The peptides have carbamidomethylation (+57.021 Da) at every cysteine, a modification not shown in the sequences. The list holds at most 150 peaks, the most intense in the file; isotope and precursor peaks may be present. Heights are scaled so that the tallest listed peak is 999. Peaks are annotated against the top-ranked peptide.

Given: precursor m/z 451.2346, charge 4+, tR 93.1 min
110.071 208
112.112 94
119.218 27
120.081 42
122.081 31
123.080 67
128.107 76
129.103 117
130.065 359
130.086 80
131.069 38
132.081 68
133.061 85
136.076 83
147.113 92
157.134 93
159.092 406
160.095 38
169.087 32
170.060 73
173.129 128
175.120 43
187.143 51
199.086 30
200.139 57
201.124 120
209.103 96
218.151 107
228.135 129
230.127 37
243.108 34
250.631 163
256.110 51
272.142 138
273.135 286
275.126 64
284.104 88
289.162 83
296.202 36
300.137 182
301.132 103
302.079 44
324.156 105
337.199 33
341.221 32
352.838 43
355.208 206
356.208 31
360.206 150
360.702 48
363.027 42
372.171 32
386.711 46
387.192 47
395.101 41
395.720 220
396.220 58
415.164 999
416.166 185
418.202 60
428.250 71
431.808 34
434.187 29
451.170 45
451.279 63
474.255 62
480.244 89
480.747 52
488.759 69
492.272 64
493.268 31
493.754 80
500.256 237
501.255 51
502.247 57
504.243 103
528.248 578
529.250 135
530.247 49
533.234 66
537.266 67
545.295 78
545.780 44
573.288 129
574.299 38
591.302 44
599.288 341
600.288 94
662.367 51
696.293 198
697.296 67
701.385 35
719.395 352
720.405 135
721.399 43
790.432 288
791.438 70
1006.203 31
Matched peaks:
  147.113 y1
  218.151 y2
  355.208 y3
  492.272 y4
  662.367 y6
  719.395 y7
  360.206 y7^2
  790.432 y8
  395.720 y8^2
  488.759 y9^2
  545.780 y10^2
  300.137 b2
  415.164 b3
  528.248 b4
  599.288 b5
  129.103 y1-H2O
  130.086 y1-NH3
  200.139 y2-H2O
  201.124 y2-NH3
  337.199 y3-H2O
  474.255 y4-H2O
  480.244 y9-NH3^2
  537.266 y10-NH3^2
  112.112 a1
  272.142 a2
  500.256 a4
  209.103 internal HA
  228.135 internal IN
  273.135 internal NW-CO
  275.126 internal HH
  301.132 internal NW
  110.071 H immonium
  159.092 W immonium
  160.095 W immonium M+1
  356.208 y3 M+1
  396.220 y8^2 M+1
  416.166 b3 M+1
  480.747 y9-NH3^2 M+1
  501.255 a4 M+1
  529.250 b4 M+1
  600.288 b5 M+1
  720.405 y7 M+1
  791.438 y8 M+1
Best match: [Delta:H(2)C(2)]-ICDIAINWAGGLHHAK (0.90)
Modifications: an acetaldehyde adduct on the N-terminus | Precursor error: -0.0 ppm | Share of listed intensity explained: 66% | Cleavages seen: 13 of 15 | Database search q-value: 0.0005 | Protein match: Histone deacetylase 3 (Hdac3, O88895) | Residues: 122-137 | Precursor neutral mass: 1800.909 Da | Residues whose order the peaks leave open: I1-C2, G11-L12

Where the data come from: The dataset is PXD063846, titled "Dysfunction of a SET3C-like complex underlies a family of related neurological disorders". Sampled organism(s): Mus musculus. Sample details: strain: Flp-In T-REx 293; material: cells; genotype: TBLR1 knockout; treatment: bait: wild-type TBLR1-mCherry. Protease for the digest: trypsin. Acquired with HCD fragmentation.